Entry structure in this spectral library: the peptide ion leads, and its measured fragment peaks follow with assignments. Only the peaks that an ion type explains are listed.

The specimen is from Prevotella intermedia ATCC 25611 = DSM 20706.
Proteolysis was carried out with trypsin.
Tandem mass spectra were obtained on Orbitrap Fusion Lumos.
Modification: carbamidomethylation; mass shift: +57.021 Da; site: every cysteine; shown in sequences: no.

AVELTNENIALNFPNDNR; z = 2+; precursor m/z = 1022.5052
143.118[22] a2
171.113[32] b2
175.119[13] y1
244.093[11] int NE
289.162[66] y2
300.155[36] b3
598.257[20] y5-NH3
615.285[95] y5
757.372[15] b7
762.352[63] y6
876.395[63] y7
989.478[43] y8
1060.516[100] y9
1173.596[21] y10
1287.641[41] y11
1416.684[17] y12
1530.729[28] y13
1614.752[13] y14-NH3
1631.772[30] y14
1632.771[38] y14 isotope
Assignment confidence: confident, 99%